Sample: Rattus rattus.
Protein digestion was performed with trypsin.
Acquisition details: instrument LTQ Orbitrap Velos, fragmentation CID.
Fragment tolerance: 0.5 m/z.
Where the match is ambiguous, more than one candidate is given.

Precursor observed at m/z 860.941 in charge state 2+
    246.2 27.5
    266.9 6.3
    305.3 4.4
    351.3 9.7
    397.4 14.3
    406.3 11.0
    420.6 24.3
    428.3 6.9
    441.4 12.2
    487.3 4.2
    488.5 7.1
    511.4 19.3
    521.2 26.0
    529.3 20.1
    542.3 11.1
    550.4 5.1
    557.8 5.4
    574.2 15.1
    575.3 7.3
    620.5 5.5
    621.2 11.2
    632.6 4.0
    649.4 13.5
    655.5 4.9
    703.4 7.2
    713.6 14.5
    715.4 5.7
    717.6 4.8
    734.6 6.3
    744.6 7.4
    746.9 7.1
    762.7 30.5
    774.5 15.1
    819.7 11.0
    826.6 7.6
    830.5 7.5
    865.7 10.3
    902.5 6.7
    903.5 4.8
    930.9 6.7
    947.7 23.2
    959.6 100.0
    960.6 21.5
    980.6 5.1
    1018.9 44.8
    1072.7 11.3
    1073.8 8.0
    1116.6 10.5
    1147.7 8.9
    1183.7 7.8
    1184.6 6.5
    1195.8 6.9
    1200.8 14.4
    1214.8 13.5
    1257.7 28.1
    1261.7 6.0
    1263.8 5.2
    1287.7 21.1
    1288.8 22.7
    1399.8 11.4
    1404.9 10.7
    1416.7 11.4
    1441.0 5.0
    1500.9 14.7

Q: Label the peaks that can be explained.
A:
* 246.2 = y(2) +AR
* 574.2 = y(5) +QEA
* 703.4 = y(6) +E
* 774.5 = y(7) +A
* 902.5 = y(9) +GA
* 959.6 = y(10) +G
* 1072.7 = y(11) +L
* 1200.8 = y(12) +Q
* 1287.7 = y(13) +S
* 521.2 = b(2) +(itraq8)-ES
* 649.4 = b(3) +Q
* 762.7 = b(4) +L
* 819.7 = b(5) +G
* 947.7 = b(7) +GA
* 1018.9 = b(8) +A
* 1147.7 = b(9) +E
* 1404.9 = b(11) +QE
* 428.3 = y(4)-H2O
* 1183.7 = y(12)-NH3
* 632.6 = b(3)-NH3
* 744.6 = b(4)-H2O
* 1257.7 = b(10)-H2O
* 406.3 = a(1)
* 734.6 = a(4)
* 575.3 = y(5) 13C
* 903.5 = y(9) 13C
* 960.6 = y(10) 13C
* 1073.8 = y(11) 13C
* 1184.6 = y(12)-NH3 13C

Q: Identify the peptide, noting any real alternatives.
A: (itraq8)-ESQLGGAAEQEAAR (secure, 99%)